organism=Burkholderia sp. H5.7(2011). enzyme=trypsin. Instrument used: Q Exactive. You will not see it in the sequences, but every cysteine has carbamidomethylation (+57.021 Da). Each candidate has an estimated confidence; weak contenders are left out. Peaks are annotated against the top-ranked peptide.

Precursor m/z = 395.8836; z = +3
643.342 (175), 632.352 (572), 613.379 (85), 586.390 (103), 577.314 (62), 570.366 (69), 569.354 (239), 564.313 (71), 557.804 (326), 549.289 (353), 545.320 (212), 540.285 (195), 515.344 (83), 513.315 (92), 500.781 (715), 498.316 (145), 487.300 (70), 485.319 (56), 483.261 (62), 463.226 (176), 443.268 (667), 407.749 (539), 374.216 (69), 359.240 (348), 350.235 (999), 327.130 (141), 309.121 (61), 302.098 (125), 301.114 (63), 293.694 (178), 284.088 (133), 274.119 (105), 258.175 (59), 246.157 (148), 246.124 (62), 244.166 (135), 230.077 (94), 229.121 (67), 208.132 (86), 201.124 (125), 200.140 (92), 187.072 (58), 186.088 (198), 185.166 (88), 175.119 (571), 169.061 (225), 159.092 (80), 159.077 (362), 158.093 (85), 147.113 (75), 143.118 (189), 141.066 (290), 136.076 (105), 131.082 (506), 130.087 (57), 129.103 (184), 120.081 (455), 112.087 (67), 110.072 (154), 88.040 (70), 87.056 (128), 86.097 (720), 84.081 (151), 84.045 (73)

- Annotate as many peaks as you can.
  y1 +R (175.119); y4 +ALR (515.344); y4++ (258.175); y5++ +A (293.694); y6++ +L (350.235); y7++ +D (407.749); y8++ +A (443.268); y9++ +D (500.781); y10++ +N (557.804); b2 +AN (186.088); b3 +D (301.114); y4-NH3 (498.316); y5-NH3 (569.354); y10-NH3++ (549.289); b2-NH3 (169.061); b3-NH3 (284.088); a2 (158.093); internal DA-CO (159.077); internal DA (187.072); internal ND (230.077); internal DAD (302.098); imm. L/I (86.097); imm. N (87.056); imm. D (88.040); imm. R-NH3 (112.087)

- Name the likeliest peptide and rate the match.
  1. ANDADLAALRR (confidence 99%)

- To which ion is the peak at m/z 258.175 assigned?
  Peak m/z 258.175 -> y4++: the last 4 residues (ALRR), charge 2+.

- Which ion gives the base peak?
  The peak at m/z 350.235 belongs to y6++, i.e. the last 6 residues (LAALRR), charge 2+.